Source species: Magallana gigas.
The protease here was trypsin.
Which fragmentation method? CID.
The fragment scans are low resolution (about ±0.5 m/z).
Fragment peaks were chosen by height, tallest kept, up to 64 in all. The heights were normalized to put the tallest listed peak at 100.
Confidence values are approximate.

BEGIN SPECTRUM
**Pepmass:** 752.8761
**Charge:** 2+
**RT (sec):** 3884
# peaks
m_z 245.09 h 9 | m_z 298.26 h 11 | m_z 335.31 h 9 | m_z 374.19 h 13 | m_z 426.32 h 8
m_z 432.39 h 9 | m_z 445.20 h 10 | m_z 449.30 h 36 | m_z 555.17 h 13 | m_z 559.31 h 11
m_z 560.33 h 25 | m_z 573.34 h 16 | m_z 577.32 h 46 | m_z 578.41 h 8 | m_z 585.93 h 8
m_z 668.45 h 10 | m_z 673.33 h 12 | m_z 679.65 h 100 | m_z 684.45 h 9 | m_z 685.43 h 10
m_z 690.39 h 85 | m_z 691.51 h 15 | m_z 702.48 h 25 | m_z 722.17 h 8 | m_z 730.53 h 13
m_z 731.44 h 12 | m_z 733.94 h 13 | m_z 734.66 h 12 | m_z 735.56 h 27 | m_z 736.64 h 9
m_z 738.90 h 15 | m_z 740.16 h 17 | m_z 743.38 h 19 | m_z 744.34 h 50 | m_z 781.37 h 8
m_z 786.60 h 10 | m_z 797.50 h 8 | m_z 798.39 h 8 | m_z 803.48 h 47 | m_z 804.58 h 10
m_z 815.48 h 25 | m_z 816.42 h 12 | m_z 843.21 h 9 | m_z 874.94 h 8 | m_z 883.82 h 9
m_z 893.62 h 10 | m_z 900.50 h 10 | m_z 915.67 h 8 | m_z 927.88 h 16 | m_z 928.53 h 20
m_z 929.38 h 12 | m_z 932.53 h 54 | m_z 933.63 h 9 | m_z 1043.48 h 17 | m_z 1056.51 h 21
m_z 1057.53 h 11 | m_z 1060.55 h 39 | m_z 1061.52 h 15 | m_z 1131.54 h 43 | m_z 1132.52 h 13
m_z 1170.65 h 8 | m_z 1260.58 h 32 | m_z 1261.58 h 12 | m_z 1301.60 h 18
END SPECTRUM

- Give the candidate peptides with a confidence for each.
  FPEAQEILQNMGK, 0.99

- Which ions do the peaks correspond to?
  245.09 b2; 335.31 y3; 374.19 b3; 445.20 b4; 449.30 y4; 559.31 y5-H2O; 560.33 y5-NH3; 573.34 b5; 577.32 y5; 578.41 y5 iso1; 585.93 b10++; 673.33 y6-NH3; 679.65 y12++; 690.39 y6; 691.51 y6 iso1; 702.48 b6; 744.34 p-H2O++; 797.50 b7-H2O; 798.39 b7-NH3; 803.48 y7; 804.58 y7 iso1; 815.48 b7; 816.42 b7 iso1; 900.50 a8; 915.67 y8-NH3; 928.53 b8; 929.38 b8 iso1; 932.53 y8; 933.63 y8 iso1; 1056.51 b9; 1057.53 b9 iso1; 1060.55 y9; 1061.52 y9 iso1; 1131.54 y10; 1132.52 y10 iso1; 1170.65 b10; 1260.58 y11; 1261.58 y11 iso1; 1301.60 b11

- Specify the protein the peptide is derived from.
  3-hydroxyisobutyrate dehydrogenase (CGI_10016672, K1PR93), residues 244 to 256 (other genes whose proteins hold it: 1).

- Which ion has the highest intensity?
  The signal at m/z 679.65 corresponds to y12++, namely the last 12 residues (PEAQEILQNMGK), charge 2+.

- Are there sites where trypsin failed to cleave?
  Zero.

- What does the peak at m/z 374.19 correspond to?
  That's b3 at m/z 374.19, in other words the first 3 residues (FPE), charge 1+.